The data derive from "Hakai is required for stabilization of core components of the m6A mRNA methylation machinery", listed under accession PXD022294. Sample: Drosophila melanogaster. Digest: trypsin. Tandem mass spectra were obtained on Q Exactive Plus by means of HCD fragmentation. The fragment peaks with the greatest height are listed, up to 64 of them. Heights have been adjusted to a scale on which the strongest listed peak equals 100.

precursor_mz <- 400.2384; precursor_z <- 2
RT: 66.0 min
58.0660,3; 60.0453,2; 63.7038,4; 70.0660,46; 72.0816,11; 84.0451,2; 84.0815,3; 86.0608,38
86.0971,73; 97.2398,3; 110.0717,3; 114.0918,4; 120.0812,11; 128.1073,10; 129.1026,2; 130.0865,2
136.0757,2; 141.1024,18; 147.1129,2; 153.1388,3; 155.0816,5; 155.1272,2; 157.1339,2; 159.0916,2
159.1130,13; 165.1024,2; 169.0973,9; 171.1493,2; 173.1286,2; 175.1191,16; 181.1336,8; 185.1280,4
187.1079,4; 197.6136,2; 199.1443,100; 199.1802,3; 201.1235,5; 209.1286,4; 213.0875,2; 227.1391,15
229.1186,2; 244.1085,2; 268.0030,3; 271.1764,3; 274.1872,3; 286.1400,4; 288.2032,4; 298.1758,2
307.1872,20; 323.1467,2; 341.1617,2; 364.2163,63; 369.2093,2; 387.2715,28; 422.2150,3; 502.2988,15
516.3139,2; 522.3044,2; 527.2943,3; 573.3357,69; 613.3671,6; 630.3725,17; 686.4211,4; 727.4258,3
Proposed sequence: [Acetyl]-AIADVIR (strong)
Modified residues: acetylation on the N-terminus
Theoretical neutral mass: 798.4600 Da
Precursor mass error: +2.9 ppm
Cleavages seen: 6 of 6
Observed mass: 798.462 Da
Fragment matches:
m/z 72.0816: immonium V
m/z 86.0608: a1
m/z 86.0971: immonium L/I
m/z 157.1339: int. IA-CO
m/z 175.1191: y1
m/z 185.1280: int. IA
m/z 199.1443: a2
m/z 209.1286: b2-H2O
m/z 227.1391: b2
m/z 271.1764: y2-NH3
m/z 286.1400: int. ADV
m/z 288.2032: y2
m/z 298.1758: b3
m/z 387.2715: y3
m/z 502.2988: y4
m/z 573.3357: y5
m/z 686.4211: y6